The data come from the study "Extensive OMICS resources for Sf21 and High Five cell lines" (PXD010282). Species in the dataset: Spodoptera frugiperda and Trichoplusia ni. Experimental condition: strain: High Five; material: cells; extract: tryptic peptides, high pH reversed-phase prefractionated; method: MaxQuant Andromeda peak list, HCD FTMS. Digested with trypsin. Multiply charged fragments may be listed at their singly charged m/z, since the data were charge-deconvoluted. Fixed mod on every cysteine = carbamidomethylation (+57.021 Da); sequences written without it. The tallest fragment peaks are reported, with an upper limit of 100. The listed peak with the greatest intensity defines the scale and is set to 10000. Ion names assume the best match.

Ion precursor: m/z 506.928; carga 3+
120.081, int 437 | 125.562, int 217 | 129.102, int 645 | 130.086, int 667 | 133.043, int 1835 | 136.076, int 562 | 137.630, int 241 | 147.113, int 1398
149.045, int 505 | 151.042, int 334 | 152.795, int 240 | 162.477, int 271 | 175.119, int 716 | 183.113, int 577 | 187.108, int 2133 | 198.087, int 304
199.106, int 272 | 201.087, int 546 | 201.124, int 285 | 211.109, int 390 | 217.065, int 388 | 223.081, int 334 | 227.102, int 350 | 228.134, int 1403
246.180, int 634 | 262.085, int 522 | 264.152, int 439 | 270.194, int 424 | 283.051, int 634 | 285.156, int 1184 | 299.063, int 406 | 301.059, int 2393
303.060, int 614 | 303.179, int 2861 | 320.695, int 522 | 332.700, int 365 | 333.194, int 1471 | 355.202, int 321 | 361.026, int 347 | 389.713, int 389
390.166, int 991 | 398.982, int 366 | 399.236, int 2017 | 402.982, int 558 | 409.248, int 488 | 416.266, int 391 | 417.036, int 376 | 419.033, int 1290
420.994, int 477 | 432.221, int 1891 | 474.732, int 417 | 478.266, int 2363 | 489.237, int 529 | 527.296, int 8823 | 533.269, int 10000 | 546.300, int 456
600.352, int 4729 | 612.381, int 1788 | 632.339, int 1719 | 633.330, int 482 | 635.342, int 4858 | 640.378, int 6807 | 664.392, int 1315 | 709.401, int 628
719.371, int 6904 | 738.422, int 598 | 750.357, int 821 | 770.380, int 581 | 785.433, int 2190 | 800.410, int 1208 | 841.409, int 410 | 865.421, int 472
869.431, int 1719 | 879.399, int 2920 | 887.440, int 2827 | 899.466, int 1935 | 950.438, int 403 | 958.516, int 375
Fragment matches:
m/z 175.12: y(1)
m/z 303.18: y(3)
m/z 432.22: y(4)
m/z 533.27: y(5)
m/z 632.34: y(6)
m/z 719.37: y(7)
m/z 879.40: y(8)
m/z 270.19: b(2)
m/z 399.24: b(3)
m/z 527.30: b(4)
m/z 264.15: b(4)^2
m/z 640.38: b(5)
m/z 320.70: b(5)^2
m/z 800.41: b(6)
m/z 887.44: b(7)
m/z 869.43: b(7)-H2O
m/z 612.38: a(5)
m/z 183.11: internal VT-H2O
m/z 187.11: internal SV
m/z 201.12: internal VT
m/z 133.04: immonium C(cam)
Candidate sequences:
1. RLEQLCSVTEGAR (0.99)
Elemental formula: C61H107N21O22S | Monoisotopic mass: 1517.7620 Da | Bonds covered: 10 of 12 | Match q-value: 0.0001 | Protein match: Coatomer subunit alpha (LOC113495443, A0A7E5VNQ1) | Organism: Trichoplusia ni | Residues whose order the peaks leave open: R1-L2, G11-A12